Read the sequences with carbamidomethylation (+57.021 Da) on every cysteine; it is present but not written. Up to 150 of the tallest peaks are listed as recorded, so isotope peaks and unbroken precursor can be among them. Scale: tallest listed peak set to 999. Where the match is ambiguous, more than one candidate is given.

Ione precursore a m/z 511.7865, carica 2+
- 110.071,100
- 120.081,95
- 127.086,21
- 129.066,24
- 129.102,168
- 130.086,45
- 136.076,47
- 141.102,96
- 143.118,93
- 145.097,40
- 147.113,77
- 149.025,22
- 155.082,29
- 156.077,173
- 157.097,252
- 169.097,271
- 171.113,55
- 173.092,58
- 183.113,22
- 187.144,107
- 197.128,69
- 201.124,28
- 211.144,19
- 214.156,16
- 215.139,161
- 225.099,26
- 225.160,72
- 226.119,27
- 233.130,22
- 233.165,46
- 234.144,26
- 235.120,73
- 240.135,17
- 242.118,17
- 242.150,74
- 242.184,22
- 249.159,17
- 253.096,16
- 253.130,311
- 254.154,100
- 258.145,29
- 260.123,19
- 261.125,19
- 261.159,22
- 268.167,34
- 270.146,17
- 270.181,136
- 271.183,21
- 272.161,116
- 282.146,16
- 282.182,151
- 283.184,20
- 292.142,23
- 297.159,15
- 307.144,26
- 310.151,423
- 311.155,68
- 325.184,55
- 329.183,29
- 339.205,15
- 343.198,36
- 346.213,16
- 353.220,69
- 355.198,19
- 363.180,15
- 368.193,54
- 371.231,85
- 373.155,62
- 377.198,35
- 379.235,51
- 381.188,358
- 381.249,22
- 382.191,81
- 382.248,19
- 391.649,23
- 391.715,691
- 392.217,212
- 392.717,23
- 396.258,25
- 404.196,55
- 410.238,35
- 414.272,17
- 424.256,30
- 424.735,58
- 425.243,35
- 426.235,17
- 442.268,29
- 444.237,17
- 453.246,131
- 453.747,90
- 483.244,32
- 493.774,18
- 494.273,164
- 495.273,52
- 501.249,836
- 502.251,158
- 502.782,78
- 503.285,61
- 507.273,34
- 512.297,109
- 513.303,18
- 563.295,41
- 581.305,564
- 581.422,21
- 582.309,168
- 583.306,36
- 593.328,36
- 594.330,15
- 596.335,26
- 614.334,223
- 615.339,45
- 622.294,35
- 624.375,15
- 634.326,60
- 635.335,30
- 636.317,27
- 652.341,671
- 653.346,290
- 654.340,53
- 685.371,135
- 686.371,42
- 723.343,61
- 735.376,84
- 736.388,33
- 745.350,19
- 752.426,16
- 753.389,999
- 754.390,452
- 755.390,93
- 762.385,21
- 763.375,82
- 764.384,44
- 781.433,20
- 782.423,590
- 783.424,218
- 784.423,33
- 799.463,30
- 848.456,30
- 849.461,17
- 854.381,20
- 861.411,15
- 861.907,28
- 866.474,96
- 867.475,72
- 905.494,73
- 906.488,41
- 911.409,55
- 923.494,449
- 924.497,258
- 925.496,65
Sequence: VGLTASLAGPH (0.99)
Mods: none; Formula: C45H75N13O14; Precursor mass error: +2.7 ppm; Explained intensity: 59%; Bond coverage: 10 of 10; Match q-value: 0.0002; Source protein: Extracellular superoxide dismutase [Cu-Zn] (Sod3, O09164); Protein positions: 175-185; Observed mass: 1021.558 Da; Residues whose order the peaks leave open: none
Ions assigned:
y(1)	156.077
y(2)	253.130
y(3)	310.151
y(4)	381.188
y(5)	494.273
y(6)	581.305
y(7)	652.341
y(8)	753.389
y(8) 2+	377.198
y(9)	866.474
y(10)	923.494
b(2)	157.097
b(3)	270.181
b(4)	371.231
b(5)	442.268
y(2)-H2O	235.120
y(3)-H2O	292.142
y(4)-H2O	363.180
y(6)-H2O	563.295
y(7)-H2O	634.326
y(8)-H2O	735.376
y(8)-H2O 2+	368.193
y(9)-H2O	848.456
y(9)-H2O 2+	424.735
y(10)-H2O 2+	453.246
b(4)-H2O	353.220
b(5)-H2O	424.256
b(7)-H2O	624.375
b(9)-H2O	752.426
a(2)	129.102
a(3)	242.184
a(5)	414.272
precursor-H2O 2+	502.782
internal-GP-CO	127.086
internal-AG	129.066
internal-GL-CO	143.118
internal-TA-CO	145.097
internal-GP	155.082
internal-GL	171.113
internal-TA	173.092
internal-SL-H2O	183.113
internal-LT-CO	187.144
internal-LT-H2O	197.128
internal-SL	201.124
internal-LT	215.139
internal-AGP	226.119
internal-LAG	242.150
internal-TAS	260.123
internal-GLT	272.161
internal-SLAG	329.183
internal-LAGP	339.205
internal-GLTA	343.198
H immonium	110.071
b(3) iso1	271.183
y(3) iso1	311.155
y(4) iso1	382.191
y(10)-H2O 2+ iso1	453.747
y(5) iso1	495.273
precursor-H2O 2+ iso1	503.285
y(6) iso1	582.309
y(7)-H2O iso1	635.335
y(7) iso1	653.346
y(8) iso1	754.390
y(8) iso2	755.390
y(9)-H2O iso1	849.461
y(9) iso1	867.475
y(10) iso1	924.497
y(10) iso2	925.496

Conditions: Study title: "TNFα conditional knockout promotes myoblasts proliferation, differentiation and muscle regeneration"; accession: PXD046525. Derived from Mus musculus. Sample details: material: primary myoblasts; genotype: floxed control (Tnf flox); time: 2 days differentiation; extract: cytoplasmic protein fraction. Proteolysis: trypsin. Peptides were fragmented with HCD and the spectra were recorded on Orbitrap Exploris 480.